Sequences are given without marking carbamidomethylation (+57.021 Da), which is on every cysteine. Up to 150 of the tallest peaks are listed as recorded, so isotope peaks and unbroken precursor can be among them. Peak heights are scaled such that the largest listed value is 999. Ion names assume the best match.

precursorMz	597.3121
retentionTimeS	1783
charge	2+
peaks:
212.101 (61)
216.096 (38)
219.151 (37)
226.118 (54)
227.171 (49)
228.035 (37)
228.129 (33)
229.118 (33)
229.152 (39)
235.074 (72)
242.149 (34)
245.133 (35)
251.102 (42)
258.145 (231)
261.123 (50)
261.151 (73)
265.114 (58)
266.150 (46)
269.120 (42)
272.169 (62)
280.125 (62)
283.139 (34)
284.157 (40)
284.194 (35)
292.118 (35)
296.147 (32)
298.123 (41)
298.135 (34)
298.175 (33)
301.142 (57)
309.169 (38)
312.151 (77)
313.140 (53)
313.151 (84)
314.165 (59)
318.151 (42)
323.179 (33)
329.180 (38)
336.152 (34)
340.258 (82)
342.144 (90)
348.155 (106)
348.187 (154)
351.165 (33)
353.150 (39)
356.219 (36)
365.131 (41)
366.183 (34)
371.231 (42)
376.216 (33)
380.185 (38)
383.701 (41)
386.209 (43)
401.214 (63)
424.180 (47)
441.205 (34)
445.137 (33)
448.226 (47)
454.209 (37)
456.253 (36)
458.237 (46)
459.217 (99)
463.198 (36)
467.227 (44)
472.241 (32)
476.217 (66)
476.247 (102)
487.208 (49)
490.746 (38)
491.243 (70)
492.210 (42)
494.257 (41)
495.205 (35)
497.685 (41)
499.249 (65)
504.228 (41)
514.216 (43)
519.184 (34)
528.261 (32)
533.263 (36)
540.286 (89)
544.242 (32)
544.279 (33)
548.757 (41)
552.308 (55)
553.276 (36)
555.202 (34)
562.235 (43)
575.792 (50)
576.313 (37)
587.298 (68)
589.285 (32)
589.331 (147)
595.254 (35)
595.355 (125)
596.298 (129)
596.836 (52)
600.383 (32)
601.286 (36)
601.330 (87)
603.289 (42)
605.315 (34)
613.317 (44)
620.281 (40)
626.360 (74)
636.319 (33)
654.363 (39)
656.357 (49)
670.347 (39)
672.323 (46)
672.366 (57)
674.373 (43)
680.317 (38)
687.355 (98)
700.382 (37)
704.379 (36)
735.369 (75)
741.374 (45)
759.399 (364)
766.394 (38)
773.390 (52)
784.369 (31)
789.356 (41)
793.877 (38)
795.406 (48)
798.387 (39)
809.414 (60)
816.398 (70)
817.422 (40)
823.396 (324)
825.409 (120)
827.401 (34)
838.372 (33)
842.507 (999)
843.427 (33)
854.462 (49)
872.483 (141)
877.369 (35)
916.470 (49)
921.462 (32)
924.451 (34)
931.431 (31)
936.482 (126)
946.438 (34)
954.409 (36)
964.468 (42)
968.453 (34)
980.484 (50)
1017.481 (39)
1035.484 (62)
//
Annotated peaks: b3 258.145; y3 348.187; b4 371.231; y4-H2O 458.237; y4-NH3 459.217; y4 476.247; y5 589.331; y6-CH4SO 672.366; y7-CH4SO 759.399; y7 823.396; y8-CH4SO 872.483; y8 936.482
Best match: SGLISM[Oxidation]IQSNK
P(correct): 99%
Other contenders: none in contention
Precursor error: -2.1 ppm | Share of listed intensity explained: 20% | Cleavages seen: 5 of 10 | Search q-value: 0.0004 | Measured neutral mass: 1192.610 Da | Stretches of unproven order: S1-L3, S5-M6, S9-K11

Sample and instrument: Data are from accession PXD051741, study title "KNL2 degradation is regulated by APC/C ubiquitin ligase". Species: Arabidopsis thaliana. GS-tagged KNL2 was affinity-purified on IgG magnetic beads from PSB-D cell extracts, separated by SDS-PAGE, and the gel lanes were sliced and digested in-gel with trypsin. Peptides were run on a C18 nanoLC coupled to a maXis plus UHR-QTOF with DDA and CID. Experimental condition: extract: IgG bead affinity purification, in-gel tryptic digest. Cleavage enzyme: trypsin. The experiment used maXis as its mass spectrometer.